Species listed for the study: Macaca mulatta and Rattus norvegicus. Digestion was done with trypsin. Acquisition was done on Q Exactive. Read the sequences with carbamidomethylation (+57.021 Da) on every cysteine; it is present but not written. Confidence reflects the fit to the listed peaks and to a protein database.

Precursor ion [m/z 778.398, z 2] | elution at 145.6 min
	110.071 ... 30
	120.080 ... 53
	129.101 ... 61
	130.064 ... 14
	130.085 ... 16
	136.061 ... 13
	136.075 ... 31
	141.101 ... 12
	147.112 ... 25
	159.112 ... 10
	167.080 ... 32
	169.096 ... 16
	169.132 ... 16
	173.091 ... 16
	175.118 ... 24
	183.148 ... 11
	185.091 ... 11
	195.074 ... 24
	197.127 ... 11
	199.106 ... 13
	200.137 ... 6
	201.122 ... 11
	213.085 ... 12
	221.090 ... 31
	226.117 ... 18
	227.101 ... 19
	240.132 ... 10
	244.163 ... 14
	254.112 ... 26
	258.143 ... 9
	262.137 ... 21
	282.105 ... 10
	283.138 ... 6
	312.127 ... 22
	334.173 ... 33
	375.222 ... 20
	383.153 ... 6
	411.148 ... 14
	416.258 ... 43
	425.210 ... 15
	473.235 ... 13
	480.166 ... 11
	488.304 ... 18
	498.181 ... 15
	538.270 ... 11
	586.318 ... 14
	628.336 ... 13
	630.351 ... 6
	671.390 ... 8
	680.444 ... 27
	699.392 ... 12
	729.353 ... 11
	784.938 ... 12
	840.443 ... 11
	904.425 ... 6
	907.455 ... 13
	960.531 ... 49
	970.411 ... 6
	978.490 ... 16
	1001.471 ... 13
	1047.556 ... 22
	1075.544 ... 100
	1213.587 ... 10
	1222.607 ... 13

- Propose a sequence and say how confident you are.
  YGLFPANYVDLRQ - 99%

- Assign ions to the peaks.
  - 1075.544: y9+
- 120.080: imm F
- 416.258: y3+
- 334.173: b3+
- 136.075: imm Y
- 221.090: b2+
- 978.490: y8+
- 907.455: y7+
- 1222.607: y10+
- 538.270: y9++
- 630.351: y5+
- 283.138: PAN internal